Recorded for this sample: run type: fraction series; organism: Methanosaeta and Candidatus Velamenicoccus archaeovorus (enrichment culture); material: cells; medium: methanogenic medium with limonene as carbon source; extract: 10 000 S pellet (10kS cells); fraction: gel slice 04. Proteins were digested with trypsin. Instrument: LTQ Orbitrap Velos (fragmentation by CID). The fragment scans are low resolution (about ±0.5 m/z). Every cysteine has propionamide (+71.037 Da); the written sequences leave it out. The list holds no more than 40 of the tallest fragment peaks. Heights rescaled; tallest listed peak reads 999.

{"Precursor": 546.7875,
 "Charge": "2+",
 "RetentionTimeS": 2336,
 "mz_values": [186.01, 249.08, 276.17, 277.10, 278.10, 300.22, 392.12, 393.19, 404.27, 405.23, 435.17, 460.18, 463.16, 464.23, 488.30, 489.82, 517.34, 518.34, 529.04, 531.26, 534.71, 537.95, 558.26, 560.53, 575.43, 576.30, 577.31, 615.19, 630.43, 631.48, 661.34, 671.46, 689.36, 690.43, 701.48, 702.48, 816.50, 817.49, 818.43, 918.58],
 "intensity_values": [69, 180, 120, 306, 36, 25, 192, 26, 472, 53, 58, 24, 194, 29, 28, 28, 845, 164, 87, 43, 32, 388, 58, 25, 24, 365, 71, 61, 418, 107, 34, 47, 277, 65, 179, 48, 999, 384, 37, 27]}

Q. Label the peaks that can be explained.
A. 249.08 (a2); 276.17 (y2); 277.10 (b2); 392.12 (b3); 393.19 (b3 iso1); 404.27 (y3); 405.23 (y3 iso1); 435.17 (a4); 463.16 (b4); 464.23 (b4 iso1); 517.34 (y4); 518.34 (y4 iso1); 537.95 (parent-H2O++); 558.26 (b5-H2O); 576.30 (b5); 577.31 (b5 iso1); 630.43 (y5); 631.48 (y5 iso1); 661.34 (a6); 671.46 (b6-H2O); 689.36 (b6); 690.43 (b6 iso1); 701.48 (y6); 702.48 (y6 iso1); 816.50 (y7); 918.58 (b8)

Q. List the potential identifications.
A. FEDALIQTR
Confidence: very strong